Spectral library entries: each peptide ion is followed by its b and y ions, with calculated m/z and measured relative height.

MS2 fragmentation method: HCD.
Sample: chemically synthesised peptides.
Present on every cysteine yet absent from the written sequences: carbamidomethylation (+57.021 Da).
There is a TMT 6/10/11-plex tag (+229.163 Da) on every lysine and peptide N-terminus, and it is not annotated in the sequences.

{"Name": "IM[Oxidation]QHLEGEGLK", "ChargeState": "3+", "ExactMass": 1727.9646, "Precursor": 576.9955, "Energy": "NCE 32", "m_z": [245.184, 343.254, 376.276, 378.207, 434.749, 487.790, 489.360, 490.290, 499.271, 527.781, 546.381, 556.319, 592.303, 618.348, 620.813, 675.424, 677.355, 693.866, 732.445, 755.407, 861.488, 868.491, 974.572, 997.534, 1111.631], "I": [1, 3, 43, 100, 37, 7, 16, 7, 51, 16, 61, 21, 17, 24, 15, 18, 3, 2, 93, 34, 94, 2, 23, 1, 2], "ann": ["y2^2+", "b1", "y1", "b4^2+", "b5^2+", "y7^2+", "y2", "b2", "b6^2+", "b7^2+", "y3", "y8^2+", "b8^2+", "b3", "b9^2+", "y4", "b10^2+", "y10^2+", "y5", "b4", "y6", "b5", "y7", "b6", "y8"]}

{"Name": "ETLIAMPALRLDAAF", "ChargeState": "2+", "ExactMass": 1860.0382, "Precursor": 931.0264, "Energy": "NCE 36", "m_z": [166.086, 237.123, 359.213, 460.260, 573.345, 663.394, 686.429, 757.466, 777.450, 812.968, 848.487, 888.506, 973.547, 1056.596, 1104.587, 1175.624, 1288.708, 1401.792, 1502.840], "I": [8, 8, 71, 67, 88, 21, 71, 92, 100, 17, 38, 75, 58, 12, 25, 62, 38, 21, 25], "ann": ["y1", "y2", "b1", "b2", "b3", "b10^2+", "b4", "b5", "b12^2+", "b13^2+", "b14^2+", "b6", "y9", "b8", "y10", "y11", "y12", "y13", "y14"]}

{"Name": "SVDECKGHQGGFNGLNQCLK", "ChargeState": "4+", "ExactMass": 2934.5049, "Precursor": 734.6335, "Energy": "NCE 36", "m_z": [317.202, 325.199, 376.276, 416.271, 457.908, 489.360, 500.594, 519.601, 531.298, 538.608, 587.631, 589.318, 617.829, 625.646, 644.653, 649.390, 660.340, 686.358, 750.387, 777.449, 778.898, 807.409, 880.943, 891.492, 966.475, 1061.598, 1177.629], "I": [4, 4, 100, 3, 7, 68, 18, 13, 22, 21, 14, 13, 18, 3, 3, 68, 6, 47, 27, 22, 11, 22, 16, 21, 10, 7, 4], "ann": ["b1", "y3^2+", "y1", "b2", "b8^3+", "y2", "b9^3+", "b10^3+", "b3", "b11^3+", "b12^3+", "b6^2+", "b7^2+", "b13^3+", "b14^3+", "y3", "b4", "b8^2+", "b9^2+", "y4", "b10^2+", "b11^2+", "b12^2+", "y5", "b14^2+", "y7", "b6"]}

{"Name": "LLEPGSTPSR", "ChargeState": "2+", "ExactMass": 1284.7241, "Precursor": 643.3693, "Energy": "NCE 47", "m_z": [175.119, 262.151, 343.254, 359.204, 456.338, 460.251, 547.283, 585.381, 604.305, 682.434, 701.358, 739.455, 826.487, 830.400, 943.484], "I": [51, 3, 100, 27, 46, 4, 3, 60, 5, 3, 51, 7, 5, 3, 5], "ann": ["y1", "y2", "b1", "y3", "b2", "y4", "y5", "b3", "y6", "b4", "y7", "b5", "b6", "y8", "y9"]}

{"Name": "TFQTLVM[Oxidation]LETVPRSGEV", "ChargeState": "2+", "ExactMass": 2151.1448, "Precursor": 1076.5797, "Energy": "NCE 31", "m_z": [331.218, 478.286, 606.345, 644.336, 707.393, 743.405, 820.477, 844.452, 881.492, 919.545, 973.495, 1018.040, 1066.580, 1086.579, 1233.614, 1308.707, 1332.683, 1409.755, 1445.767, 1508.823, 1546.815], "I": [57, 39, 56, 100, 46, 23, 65, 51, 11, 73, 29, 34, 14, 17, 20, 17, 11, 9, 10, 8, 8], "ann": ["b1", "b2", "b3", "y6", "b4", "y7", "b5", "y8", "b13^2+", "b6", "y9", "b16^2+", "b7", "y10", "y11", "b9", "y12", "b10", "y13", "b11", "y14"]}

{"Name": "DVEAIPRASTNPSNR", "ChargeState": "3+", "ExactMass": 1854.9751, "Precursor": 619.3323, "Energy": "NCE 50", "m_z": [175.119, 289.162, 345.197, 376.194, 444.266, 473.247, 505.795, 550.284, 573.308, 587.290, 635.354, 642.344, 644.345, 688.337, 692.375, 756.400, 757.429, 775.369, 846.406], "I": [43, 5, 55, 2, 34, 18, 2, 2, 100, 5, 2, 1, 57, 4, 5, 2, 16, 6, 10], "ann": ["y1", "y2", "b1", "y3", "b2", "y4", "b7^2+", "y10^2+", "b3", "y5", "b10^2+", "y12^2+", "b4", "y6", "b11^2+", "y14^2+", "b5", "y7", "y8"]}

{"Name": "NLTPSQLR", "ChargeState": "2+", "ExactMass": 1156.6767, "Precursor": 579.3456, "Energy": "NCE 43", "m_z": [175.119, 288.203, 344.213, 416.262, 457.297, 503.294, 558.345, 600.346, 701.394, 742.430, 814.478, 870.488], "I": [91, 9, 81, 5, 61, 4, 100, 36, 12, 21, 14, 12], "ann": ["y1", "y2", "b1", "y3", "b2", "y4", "b3", "y5", "y6", "b5", "y7", "b6"]}

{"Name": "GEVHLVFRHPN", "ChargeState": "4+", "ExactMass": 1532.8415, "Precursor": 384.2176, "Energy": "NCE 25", "m_z": [133.061, 230.114, 287.192, 326.684, 335.675, 340.523, 373.545, 383.226, 385.209, 389.899, 416.234, 432.761, 435.586, 441.751, 510.280, 515.303, 523.274, 584.345, 652.362, 652.875, 670.342, 769.410], "I": [9, 82, 5, 44, 2, 10, 9, 20, 6, 21, 62, 11, 100, 13, 9, 43, 3, 53, 9, 5, 5, 4], "ann": ["y1", "y2", "b1", "b4^2+", "y5^2+", "y8^3+", "y9^3+", "b5^2+", "y6^2+", "b8^3+", "b2", "b6^2+", "b9^3+", "y7^2+", "y8^2+", "b3", "y4", "b8^2+", "b4", "b9^2+", "y5", "y6"]}

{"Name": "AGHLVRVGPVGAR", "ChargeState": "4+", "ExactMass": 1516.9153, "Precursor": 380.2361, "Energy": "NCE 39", "m_z": [175.119, 246.156, 248.147, 250.153, 288.519, 301.207, 303.178, 304.690, 340.549, 354.224, 358.229, 402.246, 406.248, 432.274, 455.783, 481.809, 495.288, 499.299, 510.319, 512.325, 556.320, 608.372, 655.389, 707.440], "I": [49, 5, 21, 2, 16, 48, 43, 16, 6, 5, 100, 20, 5, 26, 21, 5, 47, 10, 20, 20, 23, 10, 20, 5], "ann": ["y1", "y2", "b3^2+", "y5^2+", "b6^3+", "b1", "y3", "b4^2+", "b8^3+", "b5^2+", "b2", "y4", "y8^2+", "b6^2+", "y9^2+", "b7^2+", "b3", "y5", "b8^2+", "y10^2+", "y6", "b4", "y7", "b5"]}

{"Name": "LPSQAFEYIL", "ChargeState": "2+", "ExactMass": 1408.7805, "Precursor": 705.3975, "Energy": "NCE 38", "m_z": [132.102, 245.186, 343.254, 440.307, 527.339, 655.398, 726.435, 873.503, 1002.546, 1165.609], "I": [1, 11, 31, 1, 7, 39, 100, 24, 80, 16], "ann": ["y1", "y2", "b1", "b2", "b3", "b4", "b5", "b6", "b7", "b8"]}